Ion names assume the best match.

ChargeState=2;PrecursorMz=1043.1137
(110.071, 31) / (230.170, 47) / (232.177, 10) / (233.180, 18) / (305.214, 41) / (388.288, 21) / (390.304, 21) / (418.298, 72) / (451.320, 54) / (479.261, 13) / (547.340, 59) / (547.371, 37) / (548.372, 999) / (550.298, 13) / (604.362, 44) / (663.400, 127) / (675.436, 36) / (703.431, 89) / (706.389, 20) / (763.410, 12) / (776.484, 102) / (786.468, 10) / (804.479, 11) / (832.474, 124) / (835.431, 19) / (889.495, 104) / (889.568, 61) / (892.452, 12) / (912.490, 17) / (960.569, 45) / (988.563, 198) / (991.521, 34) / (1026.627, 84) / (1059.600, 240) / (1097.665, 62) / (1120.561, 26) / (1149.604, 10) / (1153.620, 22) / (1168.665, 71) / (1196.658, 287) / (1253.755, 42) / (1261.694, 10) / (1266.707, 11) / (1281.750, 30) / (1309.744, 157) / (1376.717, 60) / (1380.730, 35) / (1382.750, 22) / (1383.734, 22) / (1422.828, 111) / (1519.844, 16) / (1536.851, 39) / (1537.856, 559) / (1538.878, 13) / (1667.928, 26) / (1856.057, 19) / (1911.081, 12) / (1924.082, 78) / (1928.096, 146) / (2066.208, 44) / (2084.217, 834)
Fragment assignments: 451.320 y1 +K[TMTpro] | 548.372 y2 +P | 663.400 y3 +D | 776.484 y4 +I | 889.568 y5 +I | 1026.627 y6 +H | 1097.665 y7 +A | 1253.755 y9 +GV | 1538.878 y12 +GVE | 1667.928 y13 +E | 418.298 b1 +[TMTpro]-L | 547.340 b2 +E | 604.362 b3 +G | 703.431 b4 +V | 832.474 b5 +E | 889.495 b6 +G | 988.563 b7 +V | 1059.600 b8 +A | 1196.658 b9 +H | 1309.744 b10 +I | 1422.828 b11 +I | 1537.856 b12 +D | 1519.844 b12-H2O | 390.304 a1 | 675.436 a4 | 804.479 a5 | 960.569 a7 | 1168.665 a9 | 1281.750 a10 | 479.261 HIID internal | 110.071 immonium H | 305.214 cleaved tag
First choice: [TMTpro]-LEGVEGVAHIIDPK[TMTpro]
Posterior probability: 99%
Formula: C82[13C]14H159N19[15N]4O27
Precursor mass error: +0.1 ppm
Share of listed intensity explained: 70%
Backbone bonds with an ion: 13 of 13
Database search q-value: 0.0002
Neutral mass: 2084.213 Da
Order not fixed by the main ion series: none

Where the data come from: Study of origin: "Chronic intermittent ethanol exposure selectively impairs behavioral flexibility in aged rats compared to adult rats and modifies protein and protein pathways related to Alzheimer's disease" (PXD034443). The sample was prepared from Rattus norvegicus. Sample details: material: hippocampus; time: young adult (8 weeks old at start); tmt mix: ethanol gavage and water gavage rats; fraction: 2. The protease used was trypsin. Run on Q Exactive HF.